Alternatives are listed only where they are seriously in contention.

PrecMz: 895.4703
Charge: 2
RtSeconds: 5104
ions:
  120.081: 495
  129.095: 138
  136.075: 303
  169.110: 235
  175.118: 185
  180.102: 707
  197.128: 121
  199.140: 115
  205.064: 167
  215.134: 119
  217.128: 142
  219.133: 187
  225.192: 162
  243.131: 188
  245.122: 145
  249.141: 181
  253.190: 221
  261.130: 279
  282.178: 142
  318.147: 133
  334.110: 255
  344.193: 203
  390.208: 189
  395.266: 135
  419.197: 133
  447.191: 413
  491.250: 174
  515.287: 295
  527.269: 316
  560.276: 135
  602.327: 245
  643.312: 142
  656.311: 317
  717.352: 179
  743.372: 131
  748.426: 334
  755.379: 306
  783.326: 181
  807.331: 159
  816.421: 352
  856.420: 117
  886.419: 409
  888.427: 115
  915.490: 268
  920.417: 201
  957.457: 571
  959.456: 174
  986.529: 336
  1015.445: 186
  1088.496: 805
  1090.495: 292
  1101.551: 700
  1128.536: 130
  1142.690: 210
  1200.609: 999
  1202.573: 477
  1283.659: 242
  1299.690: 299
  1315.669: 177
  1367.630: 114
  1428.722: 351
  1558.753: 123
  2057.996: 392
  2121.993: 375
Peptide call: FTLEVVDAVVDAVGAER
Probability correct: 99%
PTMs: none; Calculated mass: 1788.9258 Da
Fragment ions: {"y1": 175.118, "y6": 602.327, "y7": 717.352, "y8": 816.421, "y9": 915.490, "y10": 986.529, "y11": 1101.551, "y12": 1200.609, "y13": 1299.690, "y14": 1428.722, "b4": 491.250, "b3-H2O": 344.193, "imm. F": 120.081}
Probable second peptide in the scan: IMGELPFM[Oxidation]ATENIIM[Oxidation]AMVEHGASR [z=3] - y4 390.208, y5 527.269, y6 656.311, y7 755.379, y8 886.419, y9 957.457

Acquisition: The proteins underwent trypsin digestion.